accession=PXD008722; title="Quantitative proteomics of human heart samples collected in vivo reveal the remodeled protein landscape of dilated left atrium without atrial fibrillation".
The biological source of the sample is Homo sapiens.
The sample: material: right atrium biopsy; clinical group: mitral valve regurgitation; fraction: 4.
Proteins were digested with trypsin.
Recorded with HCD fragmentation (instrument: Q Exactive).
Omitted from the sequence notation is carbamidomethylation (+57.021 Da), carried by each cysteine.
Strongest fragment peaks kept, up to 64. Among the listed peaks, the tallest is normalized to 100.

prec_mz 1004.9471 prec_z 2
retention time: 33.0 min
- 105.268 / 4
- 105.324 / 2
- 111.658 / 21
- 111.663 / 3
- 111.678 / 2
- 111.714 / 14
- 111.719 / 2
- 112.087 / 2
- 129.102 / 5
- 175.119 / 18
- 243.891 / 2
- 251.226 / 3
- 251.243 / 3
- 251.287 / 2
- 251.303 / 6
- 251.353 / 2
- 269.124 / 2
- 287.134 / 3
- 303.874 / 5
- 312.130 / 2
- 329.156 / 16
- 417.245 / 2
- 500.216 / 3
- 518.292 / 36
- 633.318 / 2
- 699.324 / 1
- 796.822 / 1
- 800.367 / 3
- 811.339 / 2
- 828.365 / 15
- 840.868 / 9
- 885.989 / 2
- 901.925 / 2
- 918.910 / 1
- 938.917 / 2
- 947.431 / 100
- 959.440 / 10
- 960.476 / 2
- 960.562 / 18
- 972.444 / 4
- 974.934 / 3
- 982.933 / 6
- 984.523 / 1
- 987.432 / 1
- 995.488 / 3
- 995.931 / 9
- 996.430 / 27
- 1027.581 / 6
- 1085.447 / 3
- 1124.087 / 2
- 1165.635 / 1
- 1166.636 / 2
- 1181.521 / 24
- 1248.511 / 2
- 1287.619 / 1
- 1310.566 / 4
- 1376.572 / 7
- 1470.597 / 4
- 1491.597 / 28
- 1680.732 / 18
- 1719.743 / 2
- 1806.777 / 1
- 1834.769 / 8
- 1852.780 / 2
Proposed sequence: DGRPLCEPCYQDTLER
Probability: 99%
Theoretical neutral mass: 2007.8779 Da
Precursor mass error: +0.9 ppm
Matched intensity: 71%
Protein match: Filamin-binding LIM protein 1 (FBLIM1, Q8WUP2)
Residues: 227-242
Organism: Homo sapiens
Annotation: 112.087 imm. R-NH3 | 175.119 y1 | 287.134 y2-NH3 | 312.130 b3-NH3 | 329.156 b3 | 417.245 y3 | 500.216 internal PLCE | 518.292 y4 | 633.318 y5 | 699.324 b6 | 796.822 b13++ | 800.367 a7 | 811.339 b7-NH3 | 828.365 b7 | 840.868 y13++ | 938.917 y15-NH3++ | 947.431 y15++ | 995.931 prec-H2O++ | 996.430 prec-NH3++ | 1085.447 b9 | 1181.521 y9 | 1248.511 b10 | 1310.566 y10 | 1376.572 b11 | 1470.597 y11 | 1491.597 b12 | 1680.732 y13 | 1806.777 a15 | 1834.769 b15